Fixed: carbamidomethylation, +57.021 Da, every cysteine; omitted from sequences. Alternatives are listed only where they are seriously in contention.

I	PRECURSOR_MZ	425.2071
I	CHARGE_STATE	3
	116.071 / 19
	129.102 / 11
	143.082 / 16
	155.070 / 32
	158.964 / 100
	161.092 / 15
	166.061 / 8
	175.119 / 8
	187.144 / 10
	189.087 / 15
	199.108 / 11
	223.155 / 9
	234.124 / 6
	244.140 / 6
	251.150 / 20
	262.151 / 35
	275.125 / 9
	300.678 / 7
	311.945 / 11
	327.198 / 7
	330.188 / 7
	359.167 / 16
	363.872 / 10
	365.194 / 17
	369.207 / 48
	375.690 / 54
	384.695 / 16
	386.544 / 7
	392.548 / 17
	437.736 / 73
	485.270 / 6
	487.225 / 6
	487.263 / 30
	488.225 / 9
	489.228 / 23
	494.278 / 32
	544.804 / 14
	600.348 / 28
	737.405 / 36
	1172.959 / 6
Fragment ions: 175.119 is y1+, 189.087 is b2+, 244.140 is y2-H3PO4+, 359.167 is y3-H3PO4+, 487.263 is y4-H3PO4+, 600.348 is y5-H3PO4+, 300.678 is y5-H3PO4++, 737.405 is y6-H3PO4+, 369.207 is y6-H3PO4++, 437.736 is y7-H3PO4++, 494.278 is y8-H3PO4++, 544.804 is y9-H3PO4++, 161.092 is a2+, 392.548 is precursor-H3PO4+++, 223.155 is int IH-CO, 251.150 is int IH, 275.125 is int HH
Top hit: STIHHLKDS(ph)R
Estimated probability: 0.99
PTMs: phosphorylation on S9
Calculated monoisotopic mass: 1272.5976 Da
Matched intensity: 47%
Bond coverage: 2 of 9
Observed mass: 1272.599 Da

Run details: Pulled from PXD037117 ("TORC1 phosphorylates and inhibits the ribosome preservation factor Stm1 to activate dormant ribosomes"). The study's record names Saccharomyces cerevisiae and Homo sapiens. Experimental condition: extract: phosphopeptides (Fe(III)-IMAC enrichment). MS instrument: Orbitrap Fusion Lumos.